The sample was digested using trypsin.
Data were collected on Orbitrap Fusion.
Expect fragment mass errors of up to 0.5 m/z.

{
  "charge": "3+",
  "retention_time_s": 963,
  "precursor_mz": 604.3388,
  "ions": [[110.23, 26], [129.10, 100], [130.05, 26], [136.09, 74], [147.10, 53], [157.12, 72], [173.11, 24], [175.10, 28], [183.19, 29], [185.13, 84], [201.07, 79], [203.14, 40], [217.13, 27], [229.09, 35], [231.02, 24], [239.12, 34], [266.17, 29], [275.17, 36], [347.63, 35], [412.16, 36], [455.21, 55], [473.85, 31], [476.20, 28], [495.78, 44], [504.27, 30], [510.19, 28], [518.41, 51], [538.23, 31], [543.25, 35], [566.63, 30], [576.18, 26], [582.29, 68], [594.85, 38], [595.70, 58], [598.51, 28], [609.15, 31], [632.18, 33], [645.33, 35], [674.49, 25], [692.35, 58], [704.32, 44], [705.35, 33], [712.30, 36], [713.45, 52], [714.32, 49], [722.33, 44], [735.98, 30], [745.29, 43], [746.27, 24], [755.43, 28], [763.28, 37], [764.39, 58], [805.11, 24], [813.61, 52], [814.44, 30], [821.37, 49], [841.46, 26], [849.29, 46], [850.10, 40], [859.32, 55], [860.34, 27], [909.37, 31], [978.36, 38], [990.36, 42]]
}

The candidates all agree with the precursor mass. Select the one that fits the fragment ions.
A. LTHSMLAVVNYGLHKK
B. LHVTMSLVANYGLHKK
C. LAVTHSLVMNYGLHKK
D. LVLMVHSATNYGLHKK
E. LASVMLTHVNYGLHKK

LAVTHSLVMNYGLHKK, candidate C. Matching b and y ions: 7 for A, 7 for B, 17 for C, 8 for D and 10 for E.

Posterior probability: 0.99
Ions assigned:
b2+ 185.13
Y immonium 136.09
a2+ 157.12
y5+ 582.29
y13++ 764.39
y7+ 859.32
y1+ 147.10
b8+ 821.37
y15++ 849.29
y8++ 495.78
b7+ 722.33
y6+ 745.29
y8+ 990.36
y2+ 275.17
y3+ 412.16
y11++ 645.33
b6+ 609.15
b3-H2O+ 266.17
y13-H2O++ 755.43
y13+++ 510.19
precursor-H2O+++ 598.51
y7+ iso1 860.34
y7-H2O+ 841.46
y6+ iso1 746.27
y14-H2O++ 805.11